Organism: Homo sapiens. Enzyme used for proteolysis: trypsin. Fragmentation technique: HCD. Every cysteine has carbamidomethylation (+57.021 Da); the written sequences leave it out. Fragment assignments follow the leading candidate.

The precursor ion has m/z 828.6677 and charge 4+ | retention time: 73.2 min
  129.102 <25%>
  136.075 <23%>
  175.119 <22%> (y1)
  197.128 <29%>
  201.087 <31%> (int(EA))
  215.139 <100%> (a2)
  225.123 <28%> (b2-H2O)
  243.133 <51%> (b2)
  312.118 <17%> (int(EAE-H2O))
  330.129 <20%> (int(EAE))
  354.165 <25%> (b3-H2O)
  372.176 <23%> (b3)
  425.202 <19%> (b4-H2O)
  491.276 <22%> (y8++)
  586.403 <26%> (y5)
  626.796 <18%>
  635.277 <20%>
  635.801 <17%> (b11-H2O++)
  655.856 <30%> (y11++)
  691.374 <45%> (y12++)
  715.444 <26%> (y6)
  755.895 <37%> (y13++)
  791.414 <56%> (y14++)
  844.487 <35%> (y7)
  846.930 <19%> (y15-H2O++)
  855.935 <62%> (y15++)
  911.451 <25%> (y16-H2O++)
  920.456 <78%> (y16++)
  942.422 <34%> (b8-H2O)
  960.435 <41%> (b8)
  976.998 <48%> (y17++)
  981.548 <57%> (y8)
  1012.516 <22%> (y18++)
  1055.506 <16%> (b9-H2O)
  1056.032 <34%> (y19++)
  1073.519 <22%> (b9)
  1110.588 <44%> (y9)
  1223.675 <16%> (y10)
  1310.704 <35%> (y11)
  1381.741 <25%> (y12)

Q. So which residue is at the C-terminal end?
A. Arginine, symbol R.

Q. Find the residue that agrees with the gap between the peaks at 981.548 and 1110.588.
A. The distance between the peaks is 129.040, which fits the residue mass of glutamate (E), 129.043.

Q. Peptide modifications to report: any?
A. Yes. The peptide carries the following: deamidation on Q1.

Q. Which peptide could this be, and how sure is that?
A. Q(+0.98)LEAEKMELQSALEEAEASLEHEEGKILR (prob. 99%)

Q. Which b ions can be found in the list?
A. b2, b3, b8 and b9.